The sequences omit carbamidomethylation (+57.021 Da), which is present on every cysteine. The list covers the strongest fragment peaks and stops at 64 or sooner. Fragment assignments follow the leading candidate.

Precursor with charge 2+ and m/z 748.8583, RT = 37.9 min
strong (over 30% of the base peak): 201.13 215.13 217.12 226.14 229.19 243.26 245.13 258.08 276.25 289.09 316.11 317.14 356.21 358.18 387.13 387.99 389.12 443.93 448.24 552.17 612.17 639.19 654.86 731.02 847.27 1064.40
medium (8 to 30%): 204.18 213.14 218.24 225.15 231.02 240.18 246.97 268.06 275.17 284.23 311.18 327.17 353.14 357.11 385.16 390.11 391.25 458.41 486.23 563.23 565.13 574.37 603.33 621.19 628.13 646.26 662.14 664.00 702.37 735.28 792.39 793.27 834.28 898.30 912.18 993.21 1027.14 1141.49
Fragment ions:
ion	m/z
a2	215.13
b2-H2O	225.15
b2-NH3	226.14
b2	243.26
y2	276.25
b3	356.21
y4	552.17
y5-H2O	621.19
y5	639.19
y6-NH3	735.28
y7	912.18
y9	1141.49
Interpretation: NQLDNCLSYIEK [0.99]
Mods: only the fixed ones
Explained intensity: 23%
Species: Bacillus subtilis
Precursor neutral mass: 1495.702 Da
Order not fixed by the main ion series: N1-Q2, D4-N5, C6-L7, Y9-I10, E11-K12

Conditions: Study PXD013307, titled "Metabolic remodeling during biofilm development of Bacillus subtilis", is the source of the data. Source organism: Bacillus subtilis subsp. subtilis NCIB 3610 = ATCC 6051 = DSM 10. Peptides were produced with trypsin as the protease. How were the ions fragmented? By HCD. Fragment masses are of low resolution, good to about 0.5 m/z.